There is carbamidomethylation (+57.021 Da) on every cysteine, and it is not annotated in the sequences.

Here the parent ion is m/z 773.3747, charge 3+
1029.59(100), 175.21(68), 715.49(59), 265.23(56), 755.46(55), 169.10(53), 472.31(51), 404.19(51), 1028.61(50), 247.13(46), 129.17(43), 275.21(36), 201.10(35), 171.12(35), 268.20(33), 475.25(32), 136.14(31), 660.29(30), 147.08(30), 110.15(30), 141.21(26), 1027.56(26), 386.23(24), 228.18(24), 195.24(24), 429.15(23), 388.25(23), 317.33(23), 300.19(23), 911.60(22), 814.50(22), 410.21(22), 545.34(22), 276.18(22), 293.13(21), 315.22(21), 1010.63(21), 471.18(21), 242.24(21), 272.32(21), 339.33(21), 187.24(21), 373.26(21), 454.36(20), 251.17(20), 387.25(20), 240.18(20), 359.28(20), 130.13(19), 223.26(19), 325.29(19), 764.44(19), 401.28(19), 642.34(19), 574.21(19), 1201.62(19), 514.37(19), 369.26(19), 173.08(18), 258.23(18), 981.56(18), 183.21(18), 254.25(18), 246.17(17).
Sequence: EYEAVAIGHM[Oxidation]TAGGTVNEPISR, probability 0.90
Modifications: oxidation on M10
Chemical formula: C98H156N28O35S
Monoisotopic mass: 2317.1009 Da
Matched intensity: 34%
Order taken from the database: E1-Y2, E3-M10, T11-A12, G13-T15, N17-E18, P19-S21
What each peak is:
175.21	y1
472.31	y4
715.49	y6
814.50	y7
1029.59	y10
1201.62	y12
293.13	b2
454.36	y4-18
275.21	b2-18
404.19	b3-18
475.25	b4-18
574.21	b5-18
265.23	a2
110.15	imm(H)
136.14	imm(Y)

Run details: The sample was taken from Salmonella phage SPN3US. Recorded for this sample: material: cells; medium: M9CA medium with glucose. The digest was prepared with trypsin. Acquired on Orbitrap Fusion Lumos. Low-resolution MS/MS; allow 0.5 m/z on fragment masses.